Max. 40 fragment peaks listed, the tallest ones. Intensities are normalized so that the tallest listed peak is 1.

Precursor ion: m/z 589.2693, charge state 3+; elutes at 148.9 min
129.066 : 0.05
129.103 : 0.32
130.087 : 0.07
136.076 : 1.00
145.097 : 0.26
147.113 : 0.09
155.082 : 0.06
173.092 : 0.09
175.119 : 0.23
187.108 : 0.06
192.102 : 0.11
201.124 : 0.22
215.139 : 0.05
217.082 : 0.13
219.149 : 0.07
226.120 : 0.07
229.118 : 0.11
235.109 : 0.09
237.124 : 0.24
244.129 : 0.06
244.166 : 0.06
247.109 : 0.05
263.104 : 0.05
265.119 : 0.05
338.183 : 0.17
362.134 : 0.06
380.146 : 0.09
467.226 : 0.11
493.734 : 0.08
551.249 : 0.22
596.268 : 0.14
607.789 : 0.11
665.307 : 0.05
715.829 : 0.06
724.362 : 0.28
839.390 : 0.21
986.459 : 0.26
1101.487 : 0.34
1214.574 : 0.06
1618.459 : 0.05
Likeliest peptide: ATYTDIDFDKEEYR
Match probability: 99%
Runners-up: none
Mods: none
Elemental formula: C78H112N18O29
Observed mass: 1764.786 Da
Residues whose order the peaks leave open: A1-T2, T4-D5
Identified fragments: y(1) (175.119), y(2) (338.183), y(3) (467.226), y(4) (596.268), y(5) (724.362), y(6) (839.390), y(7) (986.459), y(7)(2+) (493.734), y(8) (1101.487), y(8)(2+) (551.249), y(9) (1214.574), y(9)(2+) (607.789), y(11)(2+) (715.829), b(2) (173.092), b(2)-18 (155.082), a(2) (145.097), internal DI-28 (201.124), internal TD (217.082), internal DI (229.118), internal DF-28 (235.109), internal TY-28 (237.124), internal DK (244.129), internal TY-18 (247.109), internal DF (263.104), internal TY (265.119), internal YTD-18 (362.134), internal YTD (380.146), imm(Y) (136.076)

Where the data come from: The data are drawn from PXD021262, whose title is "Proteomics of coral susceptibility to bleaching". Recorded for this sample: organism: Montipora capitata; material: coral tissue and skeletal matrix. Protease used: trypsin. Fragmentation: HCD; instrument: Q Exactive.